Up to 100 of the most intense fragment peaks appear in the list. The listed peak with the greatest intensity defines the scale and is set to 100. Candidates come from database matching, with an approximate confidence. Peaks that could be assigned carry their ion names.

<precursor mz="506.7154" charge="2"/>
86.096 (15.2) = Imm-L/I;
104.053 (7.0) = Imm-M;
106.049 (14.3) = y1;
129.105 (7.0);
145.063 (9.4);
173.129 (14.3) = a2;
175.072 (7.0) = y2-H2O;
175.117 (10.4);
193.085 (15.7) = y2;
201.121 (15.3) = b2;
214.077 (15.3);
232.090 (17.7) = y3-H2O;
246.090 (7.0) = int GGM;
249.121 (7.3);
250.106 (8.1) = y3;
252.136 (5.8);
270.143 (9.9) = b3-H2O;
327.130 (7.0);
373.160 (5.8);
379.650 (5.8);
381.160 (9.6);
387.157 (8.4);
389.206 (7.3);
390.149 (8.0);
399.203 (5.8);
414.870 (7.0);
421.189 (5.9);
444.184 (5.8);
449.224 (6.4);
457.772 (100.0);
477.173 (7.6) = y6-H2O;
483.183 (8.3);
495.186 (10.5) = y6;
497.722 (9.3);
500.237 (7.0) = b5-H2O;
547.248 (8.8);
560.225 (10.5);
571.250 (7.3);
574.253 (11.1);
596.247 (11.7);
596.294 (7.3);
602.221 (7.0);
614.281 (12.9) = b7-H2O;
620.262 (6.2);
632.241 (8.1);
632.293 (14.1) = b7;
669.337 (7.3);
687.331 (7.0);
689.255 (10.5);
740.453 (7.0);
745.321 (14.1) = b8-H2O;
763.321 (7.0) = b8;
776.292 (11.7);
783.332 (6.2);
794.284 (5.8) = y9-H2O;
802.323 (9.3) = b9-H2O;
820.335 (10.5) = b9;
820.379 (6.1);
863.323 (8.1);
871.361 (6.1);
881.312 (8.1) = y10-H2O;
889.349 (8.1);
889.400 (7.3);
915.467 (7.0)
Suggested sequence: LSSETGGMGSS
Match probability: 99%
Chemical formula: C38H65N11O19S | Calculated mass: 1011.4179 Da | Precursor error: -1.6 ppm | Protein: Poly(rC)-binding protein 2 (PCBP2, Q15366) | Taxon: Homo sapiens | Order taken from the database: L1-S2, S3-T5

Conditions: The sample was prepared from Homo sapiens. Shotgun proteome profiling of a human induced pluripotent stem cell line using a long monolithic silica C18 column without prefractionation. Replicate injections were measured to build a protein database; no experimental comparison is designed. The peptides result from digestion with trypsin. Spectra were acquired on TripleTOF 5600.